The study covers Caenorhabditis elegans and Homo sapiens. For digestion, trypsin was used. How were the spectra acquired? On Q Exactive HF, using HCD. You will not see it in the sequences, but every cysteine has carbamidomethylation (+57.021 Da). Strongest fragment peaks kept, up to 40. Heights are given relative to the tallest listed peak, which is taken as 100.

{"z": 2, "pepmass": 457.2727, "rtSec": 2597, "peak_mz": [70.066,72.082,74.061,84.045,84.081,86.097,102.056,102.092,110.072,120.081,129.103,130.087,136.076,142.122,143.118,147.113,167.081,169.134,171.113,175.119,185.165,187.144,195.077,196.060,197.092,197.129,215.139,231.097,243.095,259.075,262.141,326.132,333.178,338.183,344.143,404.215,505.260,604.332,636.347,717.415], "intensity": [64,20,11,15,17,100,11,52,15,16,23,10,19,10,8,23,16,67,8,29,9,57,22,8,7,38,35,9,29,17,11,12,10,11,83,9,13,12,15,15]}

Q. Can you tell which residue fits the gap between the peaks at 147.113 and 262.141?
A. The observed gap, 115.028, agrees with the residue mass of aspartate (D), 115.027.

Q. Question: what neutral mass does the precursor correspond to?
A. It comes to 912.531 Da, via (m/z − 1.00728) × 2.

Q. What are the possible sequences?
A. {"PVIVTAADK": "99%"}

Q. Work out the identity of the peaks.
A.
  86.10 imm. L/I
  169.13 a2
  70.07 imm. P
  197.13 b2
  147.11 y1
  129.10 y1-H2O
  72.08 imm. V
  84.08 imm. K-NH3
  717.42 y7
  505.26 y5
  604.33 y6
  262.14 y2
  74.06 imm. T
  130.09 y1-NH3
  333.18 y3
  404.22 y4